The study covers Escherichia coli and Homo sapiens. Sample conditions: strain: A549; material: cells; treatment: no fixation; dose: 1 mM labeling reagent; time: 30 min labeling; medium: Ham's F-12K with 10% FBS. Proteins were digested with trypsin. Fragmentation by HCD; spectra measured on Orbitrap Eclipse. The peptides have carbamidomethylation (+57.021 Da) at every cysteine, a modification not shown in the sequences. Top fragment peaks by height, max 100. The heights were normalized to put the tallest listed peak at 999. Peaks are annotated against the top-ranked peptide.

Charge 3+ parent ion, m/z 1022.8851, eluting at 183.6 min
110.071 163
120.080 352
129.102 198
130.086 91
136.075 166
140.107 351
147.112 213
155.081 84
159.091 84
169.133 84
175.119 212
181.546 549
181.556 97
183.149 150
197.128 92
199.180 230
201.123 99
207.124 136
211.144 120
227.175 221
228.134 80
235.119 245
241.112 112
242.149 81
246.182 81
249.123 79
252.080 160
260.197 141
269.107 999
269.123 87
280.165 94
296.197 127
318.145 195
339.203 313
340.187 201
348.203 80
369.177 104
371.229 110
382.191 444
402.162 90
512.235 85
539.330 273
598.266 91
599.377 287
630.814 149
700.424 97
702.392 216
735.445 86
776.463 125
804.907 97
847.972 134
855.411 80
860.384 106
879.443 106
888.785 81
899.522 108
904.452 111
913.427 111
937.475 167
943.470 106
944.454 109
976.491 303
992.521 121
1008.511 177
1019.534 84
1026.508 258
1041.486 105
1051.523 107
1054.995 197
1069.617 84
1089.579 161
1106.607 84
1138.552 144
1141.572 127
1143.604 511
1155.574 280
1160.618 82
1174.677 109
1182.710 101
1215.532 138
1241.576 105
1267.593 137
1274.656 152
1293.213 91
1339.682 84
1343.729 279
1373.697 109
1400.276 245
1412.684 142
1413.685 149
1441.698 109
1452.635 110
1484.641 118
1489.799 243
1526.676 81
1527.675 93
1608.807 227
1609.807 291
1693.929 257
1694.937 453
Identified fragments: 147.11 = y(1) +K | 260.20 = y(2) +L | 599.38 = y(5) +PLE | 700.42 = y(6) +T | 899.52 = y(8) +QA | 1069.62 = y(10) +GI | 1182.71 = y(11) +L | 1693.93 = y(16) | 269.11 = b(2) +MH | 382.19 = b(3) +I | 598.27 = b(5) +TD | 913.43 = b(7) +MK[+56.0262] | 1026.51 = b(8) +L | 630.81 = b(10)++ +PH | 1373.70 = b(11) +L | 129.10 = y(1)-H2O | 130.09 = y(1)-NH3 | 371.23 = y(3)-H2O | 1274.66 = b(23)-NH3++ | 241.11 = a(2) | 340.19 = internal PLE | 348.20 = internal LPH | 512.24 = internal PGLED | 110.07 = imm. H | 1694.94 = y(16) isotope
Top hit: MHITDMK[+56.0262]LPHLPGLEDLGIQATPLELK
How sure: probable
Next best: none in contention
Monoisotopic mass: 3065.6294 Da
Mass error: +1.3 ppm
Bond coverage: 14 of 26
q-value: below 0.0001
Protein: NADH dehydrogenase [ubiquinone] 1 alpha subcomplex subunit 9, mitochondrial (NDUFA9, Q16795)
Position in protein: 322-348